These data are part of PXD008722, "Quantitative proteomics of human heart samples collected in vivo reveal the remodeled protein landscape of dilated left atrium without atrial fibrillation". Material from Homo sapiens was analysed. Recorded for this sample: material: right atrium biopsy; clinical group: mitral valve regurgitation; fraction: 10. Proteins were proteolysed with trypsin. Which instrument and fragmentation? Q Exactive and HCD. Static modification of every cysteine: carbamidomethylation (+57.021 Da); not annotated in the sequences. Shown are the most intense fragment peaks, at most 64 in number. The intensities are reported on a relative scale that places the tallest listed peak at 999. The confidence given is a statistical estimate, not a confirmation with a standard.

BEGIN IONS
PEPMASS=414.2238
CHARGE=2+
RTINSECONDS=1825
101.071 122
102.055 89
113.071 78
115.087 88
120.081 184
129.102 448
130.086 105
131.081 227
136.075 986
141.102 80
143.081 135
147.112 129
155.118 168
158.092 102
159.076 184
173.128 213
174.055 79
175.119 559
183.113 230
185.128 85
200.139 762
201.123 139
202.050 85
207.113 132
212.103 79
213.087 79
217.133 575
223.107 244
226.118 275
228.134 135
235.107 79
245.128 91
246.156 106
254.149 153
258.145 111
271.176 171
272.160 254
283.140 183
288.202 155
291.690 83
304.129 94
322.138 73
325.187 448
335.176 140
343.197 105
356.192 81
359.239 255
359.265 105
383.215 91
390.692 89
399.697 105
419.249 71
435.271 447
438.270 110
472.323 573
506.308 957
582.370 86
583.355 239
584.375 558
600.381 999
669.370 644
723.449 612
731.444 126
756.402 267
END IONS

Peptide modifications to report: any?
No, there is none to report.

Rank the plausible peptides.
ASYAFLR
Confidence: firm, 99%
Other possibilities: none in contention

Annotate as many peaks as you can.
175.119 (y1) | 288.202 (y2) | 435.271 (y3) | 506.308 (y4) | 669.370 (y5) | 756.402 (y6) | 159.076 (b2) | 322.138 (b3) | 158.092 (y1-NH3) | 271.176 (y2-NH3) | 304.129 (b3-H2O) | 131.081 (a2) | 120.081 (imm. F) | 136.075 (imm. Y)

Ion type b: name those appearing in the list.
b2 and b3.

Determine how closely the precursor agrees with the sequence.
The m/z should be 414.2241 in theory, so the error is -0.8 ppm.

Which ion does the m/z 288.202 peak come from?
Ion: y2. m/z: 288.202. Corresponds to the last 2 residues (LR), charge 1+.

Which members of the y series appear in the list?
y1, y2, y3, y4, y5 and y6.